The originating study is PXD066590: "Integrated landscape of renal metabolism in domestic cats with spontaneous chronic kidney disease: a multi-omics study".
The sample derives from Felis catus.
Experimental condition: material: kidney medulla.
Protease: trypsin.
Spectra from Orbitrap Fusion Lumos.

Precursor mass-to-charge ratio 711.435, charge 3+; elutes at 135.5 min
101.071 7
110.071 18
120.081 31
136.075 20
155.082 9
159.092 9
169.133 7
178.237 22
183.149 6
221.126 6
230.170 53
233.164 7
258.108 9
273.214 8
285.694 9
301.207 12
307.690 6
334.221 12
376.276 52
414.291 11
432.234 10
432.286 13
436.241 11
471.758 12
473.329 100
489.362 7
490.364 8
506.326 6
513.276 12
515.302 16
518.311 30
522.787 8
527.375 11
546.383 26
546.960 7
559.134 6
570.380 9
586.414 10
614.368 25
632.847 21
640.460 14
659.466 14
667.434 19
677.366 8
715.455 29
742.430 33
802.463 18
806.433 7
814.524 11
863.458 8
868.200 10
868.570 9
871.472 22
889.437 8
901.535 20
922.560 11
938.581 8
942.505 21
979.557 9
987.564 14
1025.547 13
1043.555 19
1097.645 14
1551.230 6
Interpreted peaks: 376.276 -> y1 +K[+229.1629] | 473.329 -> y2 +P | 570.380 -> y3 +P | 285.694 -> y3 2+ | 667.434 -> y4 +P | 334.221 -> y4 2+ | 922.560 -> y7 +PAS | 802.463 -> b6 | 901.535 -> b7 +V | 120.081 -> imm. F | 230.170 -> cleaved tag
Top candidate: [+229.1629]-TVFPGAVPVLPASPPPK[+229.1629]
Probability: 99%
Other candidates: none
PTMs: a TMT 6/10/11-plex tag on the N-terminus and a TMT 6/10/11-plex tag on K17 | Elemental formula: C97[13C]8H168N20[15N]2O24 | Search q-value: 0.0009 | Protein match: Epidermal growth factor receptor pathway substrate 15 like 1 (EPS15L1, A0ABI8AP85) | Residues: 295-311 | Organism: Felis catus
Likely co-fragmented peptide: [+229.1629]-AILILDNDGDRLFAK[+229.1629] (3+), giving 414.291 -> b2 | 527.375 -> b3 | 640.460 -> b4 | 868.570 -> b6 | 1097.645 -> b8